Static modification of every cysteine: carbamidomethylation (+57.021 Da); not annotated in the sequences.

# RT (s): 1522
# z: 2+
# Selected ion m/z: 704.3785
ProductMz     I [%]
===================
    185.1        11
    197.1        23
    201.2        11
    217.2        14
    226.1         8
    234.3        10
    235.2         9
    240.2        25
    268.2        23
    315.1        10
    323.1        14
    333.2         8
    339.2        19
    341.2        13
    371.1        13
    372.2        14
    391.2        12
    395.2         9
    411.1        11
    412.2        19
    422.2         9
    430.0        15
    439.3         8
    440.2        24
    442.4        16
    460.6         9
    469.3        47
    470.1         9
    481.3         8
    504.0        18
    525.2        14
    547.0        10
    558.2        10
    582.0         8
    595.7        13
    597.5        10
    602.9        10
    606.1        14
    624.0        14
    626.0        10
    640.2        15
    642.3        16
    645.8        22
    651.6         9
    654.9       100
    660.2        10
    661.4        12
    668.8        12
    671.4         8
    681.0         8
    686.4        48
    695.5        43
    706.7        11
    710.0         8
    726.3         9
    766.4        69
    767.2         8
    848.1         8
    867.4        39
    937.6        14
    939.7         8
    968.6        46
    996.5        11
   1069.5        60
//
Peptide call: VPAATTTPAEGPPAK
Probability correct: 0.99
Modifications: none; Theoretical neutral mass: 1406.7405 Da; Intensity explained: 52%; Bond coverage: 10 of 14; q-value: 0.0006; Protein: Serine/threonine-protein kinase MRCK gamma (Cdc42bpg, Q80UW5); Protein positions: 860-874; Stretches of unproven order: P8-E10, P13-K15
Annotated peaks: b2+ 197.1 | a3+ 240.2 | b3+ 268.2 | y3+ 315.1 | b4+ 339.2 | y4+ 412.2 | b5-H2O+ 422.2 | b5+ 440.2 | y5+ 469.3 | b7+ 642.3 | y14++ 654.9 | prec-H2O++ 695.5 | y8+ 766.4 | y8+ isotope 767.2 | y9+ 867.4 | y10+ 968.6 | b11+ 996.5 | y11+ 1069.5

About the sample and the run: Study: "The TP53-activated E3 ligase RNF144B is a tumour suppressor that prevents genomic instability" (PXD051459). The analysed material came from Mus musculus. Sample details: material: oncogene-expressing (E1A, HRas G12V) mouse embryonic fibroblasts; genotype: Rnf144b knockdown (shRNA); medium: DMEM with 10% FBS. The peptides result from digestion with trypsin. Note that the data were acquired on Orbitrap Eclipse with HCD fragmentation. Fragment m/z values are accurate only to about 0.5.